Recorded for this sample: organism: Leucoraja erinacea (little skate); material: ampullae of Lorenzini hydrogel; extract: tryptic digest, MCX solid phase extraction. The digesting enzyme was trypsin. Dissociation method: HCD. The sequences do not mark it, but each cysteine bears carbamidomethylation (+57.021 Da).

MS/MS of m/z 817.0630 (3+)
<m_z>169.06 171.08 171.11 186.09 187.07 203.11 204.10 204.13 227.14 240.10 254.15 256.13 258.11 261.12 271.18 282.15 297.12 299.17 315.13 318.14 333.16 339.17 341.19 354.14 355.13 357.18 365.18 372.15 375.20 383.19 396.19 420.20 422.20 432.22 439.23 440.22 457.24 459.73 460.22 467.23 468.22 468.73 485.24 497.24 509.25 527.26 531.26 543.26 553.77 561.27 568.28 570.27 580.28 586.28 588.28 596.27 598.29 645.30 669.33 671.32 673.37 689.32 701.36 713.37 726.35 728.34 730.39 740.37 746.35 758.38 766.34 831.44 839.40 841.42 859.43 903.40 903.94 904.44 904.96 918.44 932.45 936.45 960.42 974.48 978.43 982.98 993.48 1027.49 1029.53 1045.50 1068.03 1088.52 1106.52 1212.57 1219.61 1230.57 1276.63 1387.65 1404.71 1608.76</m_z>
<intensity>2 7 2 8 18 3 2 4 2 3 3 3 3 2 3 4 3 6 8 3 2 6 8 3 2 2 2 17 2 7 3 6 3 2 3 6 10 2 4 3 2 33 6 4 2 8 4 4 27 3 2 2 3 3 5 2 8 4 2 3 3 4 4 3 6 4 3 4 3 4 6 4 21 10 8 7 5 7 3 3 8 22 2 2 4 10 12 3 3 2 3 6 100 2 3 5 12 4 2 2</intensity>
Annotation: y12 (1106.52); y10(2+) (468.73); y12(2+) (553.77); y10 (936.45); y9 (839.40); b2 (187.07); b4 (372.15); y11 (993.48); y14 (1276.63); a5 (457.24); y21(2+) (982.98); y3 (341.19); y20(2+) (932.45); y5 (527.26); int QG (186.09); y6 (598.29); b3 (315.13); int P[Oxidation]G (171.08); y19(2+) M+1 (904.44); b5 (485.24); y12-H2O (1088.52); int PP[Oxidation]GA (339.17); y8 (726.35); int QGI (299.17); y9(2+) (420.20); int PTGFQG (588.28); y19(2+) (903.94); b13 (1230.57); y15-NH3 (1387.65); y11(2+) (497.24); y2 (204.13); int PTGFQ (531.26); y10-NH3(2+) (460.22); b5-H2O (467.23); int EQ-H2O (240.10); y13 (1219.61); b6 (586.28); b3-H2O (297.12); b11-H2O (1027.49); b4-H2O (354.14); int EQ (258.11); y23(2+) (1068.03); y10-H2O (918.44); int TGP (256.13); b11 (1045.50); b6-H2O (568.28); b13-H2O (1212.57); y7 (669.33); int TGPT (357.18); y10-H2O(2+) (459.73); int GI (171.11); b2-H2O (169.06); y5-H2O (509.25); int LP[Oxidation] (227.14); int GFQ (333.16); b4-NH3 (355.13)
Sequence: GEQGITGPTGFQGLP[Oxidation]GPP[Oxidation]GAAGEHGK (good)
PTMs: oxidation on P15 and oxidation on P18
Calculated mass: 2448.1670 Da
Backbone bonds with an ion: 19 of 25
Protein: Col1a1 (Col1a1, D0PQG1)
Measured neutral mass: 2448.167 Da
Order taken from the database: G1-E2, P8-F11, G22-E23, G25-K26